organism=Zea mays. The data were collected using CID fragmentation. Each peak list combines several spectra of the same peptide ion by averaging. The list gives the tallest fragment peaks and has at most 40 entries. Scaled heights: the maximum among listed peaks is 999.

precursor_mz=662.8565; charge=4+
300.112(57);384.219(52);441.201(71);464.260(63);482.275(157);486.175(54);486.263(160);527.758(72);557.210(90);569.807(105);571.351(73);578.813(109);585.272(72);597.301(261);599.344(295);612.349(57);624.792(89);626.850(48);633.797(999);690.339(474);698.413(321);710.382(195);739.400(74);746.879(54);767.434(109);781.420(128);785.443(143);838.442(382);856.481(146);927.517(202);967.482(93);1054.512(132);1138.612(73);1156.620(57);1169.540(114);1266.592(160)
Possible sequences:
1. PLFQLVSAAQTILPDSEGAIDGHLR [firm]
Elemental formula: C118H190N32O37 | Calculated mass: 2647.3970 Da | Share of listed intensity explained: 91% | Bond coverage: 17 of 24 | Order taken from the database: P1-Q4, Q10-T11, G22-R25
Identified fragments:
300.112 → int(PDS)
464.260 → y4-H2O
482.275 → y4
486.175 → int(PDSEG)
486.263 → b4
527.758 → y10^2
557.210 → int(PDSEGA)
571.351 → a5
585.272 → y11^2
597.301 → y5
599.344 → b5
624.792 → y12-H2O^2
633.797 → y12^2
690.339 → y13^2
698.413 → b6
710.382 → y6
746.879 → y14^2
767.434 → b7-H2O
781.420 → y7
785.443 → b7
838.442 → y8
856.481 → b8
927.517 → b9
967.482 → y9
1054.512 → y10
1138.612 → b11-H2O
1156.620 → b11
1169.540 → y11
1266.592 → y12